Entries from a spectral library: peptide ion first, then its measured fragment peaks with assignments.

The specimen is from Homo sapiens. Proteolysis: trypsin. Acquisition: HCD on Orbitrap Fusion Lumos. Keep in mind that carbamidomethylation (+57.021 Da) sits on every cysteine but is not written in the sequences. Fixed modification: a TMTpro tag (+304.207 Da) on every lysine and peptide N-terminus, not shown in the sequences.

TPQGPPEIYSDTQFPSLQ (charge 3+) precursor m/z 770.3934
120.081|0.112 imm(F)
136.076|0.103 imm(Y)
147.077|0.386 y1
167.082|0.128 internal PS-18
178.409|0.689
185.092|0.128 internal PS
199.071|0.094 internal DT-18
217.082|0.094 internal DT
227.102|0.093 internal PE
230.114|0.078 internal TQ
260.161|0.274 y2
280.166|0.179 internal PSL-18
298.176|0.129 internal PSL
324.156|0.239 internal PPE
332.109|0.109
344.702|0.180
381.177|0.153 internal GPPE
384.715|0.090
393.228|0.212
406.263|0.696 b1
415.146|0.253
433.157|0.128
437.240|0.069 internal PPEI
441.754|0.112
444.245|0.671 y4
451.321|0.138
506.276|0.205
528.230|0.120
562.818|0.075
579.379|0.190
591.314|0.114 y5
603.380|0.071 a3
631.374|0.567 b3
688.396|1.000 b4
692.464|0.073
807.490|0.087
808.494|0.105
994.573|0.099
1011.544|0.324 b7
1124.627|0.203 b8
Confidence: confident

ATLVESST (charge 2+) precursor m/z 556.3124
120.066|0.055 y1
147.077|0.030 internal SS-28
157.061|0.019 internal SS-18
171.077|0.321
175.071|0.045 internal SS
178.404|0.027
178.411|0.049
181.061|0.041
189.087|0.128 y2-18
199.071|0.043 internal ES-18
207.098|0.076 y2
217.082|0.016 internal ES
229.118|0.047 internal VE
230.170|0.016
240.098|0.022
258.109|0.175
268.093|0.016
276.119|0.021 y3-18
286.104|0.017
286.690|0.035
298.140|0.033
305.215|0.018 cleaved tag
345.230|0.033
351.130|0.023
369.141|0.034
376.252|0.094 b1
387.151|0.017
459.289|0.056 b2-18
477.300|0.265 b2
546.358|0.024
562.389|0.078 a3
572.373|0.091 b3-18
590.384|1.000 b3
661.458|0.061 a4
689.452|0.541 b4
790.500|0.033 a5
818.495|0.299 b5
877.532|0.021 a6
887.516|0.078 b6-18
905.526|0.080 b6
Confidence: confident

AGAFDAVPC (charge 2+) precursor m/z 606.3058
110.071|0.041
120.081|0.044 imm(F)
149.503|0.033
149.513|0.046
149.518|0.050
149.523|0.072
149.528|0.099
149.533|0.073
149.538|0.188
149.544|0.252
149.549|0.138
149.554|0.078
149.559|0.100
149.565|0.057
149.569|0.055
149.575|0.035
175.119|0.055
178.408|0.141
179.048|0.300 y1
276.101|1.000 y2
278.097|0.039
290.146|0.094
305.215|0.033 cleaved tag
376.252|0.069 b1
433.273|0.033 b2
504.311|0.127 b3
651.379|0.045 b4
766.405|0.252 b5
767.408|0.362
810.450|0.047
837.443|0.228 b6
838.445|0.391
909.518|0.079
936.510|0.037 b7
937.514|0.116
1051.524|0.051
1052.523|0.052
1055.534|0.032
1056.539|0.041
1057.542|0.049
Confidence: confident

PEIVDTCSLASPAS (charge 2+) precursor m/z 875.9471
141.102|0.246 internal PA-28
157.097|0.103 internal SP-28
169.097|0.346 internal PA
177.087|0.052 y2
178.406|1.000
178.413|0.169
185.092|0.088 internal SP
215.103|0.046 internal VD
256.129|0.247 y3-18
274.140|0.809 y3
322.701|0.047
355.124|0.050
361.172|0.217 y4
372.235|0.145
429.748|0.111
471.267|0.068
480.272|0.265
505.778|0.194
531.310|0.209 b2
540.289|0.087
549.294|0.079
558.300|0.070
616.399|0.057 a3
644.394|0.498 b3
743.462|0.502 b4
843.829|0.057
858.489|0.528 b5
941.526|0.067 b6-18
959.536|0.229 b6
1091.572|0.050 a7
1119.565|0.128 b7
1188.588|0.319 b8-18
1206.598|0.287 b8
1291.687|0.060 a9
1301.671|0.147 b9-18
1319.682|0.169 b9
1390.719|0.278 b10
1449.751|0.056 a11
1459.740|0.080 b11-18
1477.751|0.113 b11
Confidence: confident

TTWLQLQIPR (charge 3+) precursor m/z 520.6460
149.523|0.083
149.528|0.117
149.533|0.083
149.538|0.217
149.544|0.301
149.549|0.174
149.554|0.090
149.559|0.122
149.564|0.074
159.092|0.599 imm(W)
175.119|0.145 y1
178.410|0.133
187.087|0.135
197.129|0.092
214.155|0.071 internal LQ-28
242.150|0.245 internal LQ
255.145|0.316 y2-17
272.172|0.467 y2
353.182|0.118
368.727|0.104
385.256|0.237 y3
406.263|0.233 b1
463.284|0.085
489.300|0.231 b2-18
495.304|0.079 y4-18
496.288|0.101 y4-17
507.311|0.802 b2
513.315|0.580 y4
564.332|0.071
576.332|0.075
626.399|0.811 y5
665.395|0.358 a3
675.379|0.170 b3-18
677.416|0.139
693.390|1.000 b3
737.431|0.291 y6-17
754.457|0.725 y6
806.474|0.310 b4
867.541|0.178 y7
934.532|0.143 b5
Confidence: confident

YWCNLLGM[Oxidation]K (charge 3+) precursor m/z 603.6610
159.091|0.146 imm(W)
178.405|0.882
178.412|0.524
213.087|0.090
230.170|0.084
267.682|0.102
275.081|0.142 internal CN
296.193|0.085 y3-64(2+)
305.214|0.129 cleaved tag
313.685|0.073
327.682|0.231
328.192|0.061 y3(2+)
371.189|0.060
393.701|0.064
418.298|0.104
419.214|0.064
440.283|0.067 a1
451.320|0.522 y1
468.278|0.555 b1
485.304|0.066
497.783|0.087
521.261|0.164
534.357|0.095 y2-64
591.379|0.732 y3-64
594.320|0.105
598.355|0.088 y2
649.366|0.081
652.366|0.100
654.358|0.379 b2
655.377|0.680 y3
685.330|0.086
704.463|0.259 y4-64
723.379|0.227
768.461|0.251 y4
814.388|0.289 b3
837.421|0.067
900.436|0.112 a4
928.430|1.000 b4
1013.519|0.109 a5
1041.514|0.337 b5
Confidence: confident